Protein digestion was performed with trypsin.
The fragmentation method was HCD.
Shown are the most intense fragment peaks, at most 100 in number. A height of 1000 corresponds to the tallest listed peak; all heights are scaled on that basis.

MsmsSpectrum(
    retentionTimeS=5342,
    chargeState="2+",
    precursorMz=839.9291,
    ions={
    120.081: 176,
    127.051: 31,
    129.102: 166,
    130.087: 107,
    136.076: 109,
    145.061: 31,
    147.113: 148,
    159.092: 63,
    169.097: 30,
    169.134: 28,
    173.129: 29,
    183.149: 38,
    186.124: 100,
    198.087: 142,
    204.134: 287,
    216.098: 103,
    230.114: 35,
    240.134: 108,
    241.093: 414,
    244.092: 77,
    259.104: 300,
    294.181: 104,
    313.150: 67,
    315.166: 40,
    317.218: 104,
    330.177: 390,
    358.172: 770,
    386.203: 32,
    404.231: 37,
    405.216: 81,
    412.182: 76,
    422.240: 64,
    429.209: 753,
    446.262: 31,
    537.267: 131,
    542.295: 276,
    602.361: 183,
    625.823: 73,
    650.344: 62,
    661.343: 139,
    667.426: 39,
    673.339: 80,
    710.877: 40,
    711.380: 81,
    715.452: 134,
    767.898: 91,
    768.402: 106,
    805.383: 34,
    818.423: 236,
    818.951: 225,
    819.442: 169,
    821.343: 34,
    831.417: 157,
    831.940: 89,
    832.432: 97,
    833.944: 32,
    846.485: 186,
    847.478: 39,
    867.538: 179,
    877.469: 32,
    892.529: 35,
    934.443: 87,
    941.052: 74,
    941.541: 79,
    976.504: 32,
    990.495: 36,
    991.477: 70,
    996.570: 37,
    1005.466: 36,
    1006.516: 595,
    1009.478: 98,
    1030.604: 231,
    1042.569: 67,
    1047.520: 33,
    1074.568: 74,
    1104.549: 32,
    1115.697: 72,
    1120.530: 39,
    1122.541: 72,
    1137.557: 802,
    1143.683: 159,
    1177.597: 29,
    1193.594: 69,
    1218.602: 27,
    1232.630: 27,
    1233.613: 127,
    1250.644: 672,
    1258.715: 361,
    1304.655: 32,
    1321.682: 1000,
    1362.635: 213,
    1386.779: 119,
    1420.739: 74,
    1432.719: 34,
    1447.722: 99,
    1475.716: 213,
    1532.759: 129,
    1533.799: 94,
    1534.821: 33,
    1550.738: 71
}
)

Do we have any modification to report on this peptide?
Yes. Mods: carbamylation on the N-terminus and carbamidomethylation on C7.

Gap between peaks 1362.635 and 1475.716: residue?
Peak-to-peak difference 113.081; matches leucine or isoleucine (L/I), residue mass 113.084.

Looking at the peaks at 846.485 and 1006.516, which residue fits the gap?
Gap of 160.031 observed, consistent with residue mass 160.031 for cysteine (C) with carbamidomethylation.

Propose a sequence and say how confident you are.
[Carbamyl]-TNVALMC[Carbamidomethyl]MLREIGK - 0.99

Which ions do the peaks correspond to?
y11	1321.682
y9	1137.557
b3	358.172
b4	429.209
y10	1250.644
y8	1006.516
b2-H2O	241.093
a3	330.177
b2	259.104
y2	204.134
b5	542.295
b11	1362.635
b12	1475.716
y7	846.485
y5	602.361
y1-H2O	129.102
precursor-NH3++	831.417
y1	147.113
y11++	661.343
y6	715.452
y1-NH3	130.087
y13++ iso1	768.402
y3	317.218
y2-H2O	186.124
a12	1447.722
y13++	767.898
b6	673.339
b4-NH3	412.182
y12	1420.739
y10++	625.823
y12++	710.877
y9-NH3	1120.530
y11-NH3	1304.655
y4	446.262
b1	145.061
y10-H2O	1232.630

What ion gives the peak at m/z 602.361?
The m/z 602.361 peak is y5, meaning the last 5 residues (REIGK), charge 1+.

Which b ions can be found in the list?
b1, b2, b3, b4, b5, b6, b11 and b12.